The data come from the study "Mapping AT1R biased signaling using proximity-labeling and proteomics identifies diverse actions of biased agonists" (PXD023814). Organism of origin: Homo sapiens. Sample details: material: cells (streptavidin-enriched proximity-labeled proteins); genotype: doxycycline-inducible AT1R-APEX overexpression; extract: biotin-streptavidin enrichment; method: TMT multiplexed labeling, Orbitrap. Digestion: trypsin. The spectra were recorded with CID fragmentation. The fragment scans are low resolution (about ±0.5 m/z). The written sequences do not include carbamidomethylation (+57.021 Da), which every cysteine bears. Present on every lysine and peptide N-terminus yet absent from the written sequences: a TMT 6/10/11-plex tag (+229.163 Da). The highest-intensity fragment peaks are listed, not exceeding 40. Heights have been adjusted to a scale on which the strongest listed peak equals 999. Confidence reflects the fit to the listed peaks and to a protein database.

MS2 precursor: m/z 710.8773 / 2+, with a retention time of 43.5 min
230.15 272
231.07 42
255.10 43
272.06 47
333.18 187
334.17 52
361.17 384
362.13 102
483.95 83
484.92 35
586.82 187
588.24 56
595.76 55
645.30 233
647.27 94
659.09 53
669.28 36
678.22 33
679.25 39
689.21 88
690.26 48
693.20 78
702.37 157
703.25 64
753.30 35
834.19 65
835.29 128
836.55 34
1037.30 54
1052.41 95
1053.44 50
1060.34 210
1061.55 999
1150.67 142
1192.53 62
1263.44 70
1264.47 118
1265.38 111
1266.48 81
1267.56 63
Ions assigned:
272.06,y2
834.19,y7
1060.34,y9
361.17,b1
835.29,b5
255.10,y2-17
333.18,a1
362.13,b1 isotope
What it could be:
* MPETFSNLPR - 90%
Explained intensity: 24%
Cleavages seen: 4 of 9
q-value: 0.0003
Protein: NEDD4 family-interacting protein 1 (NDFIP1, Q9BT67)
Neutral mass: 1419.740 Da
Stretches of unproven order: P2-E3, T4-F5, S6-L8, P9-R10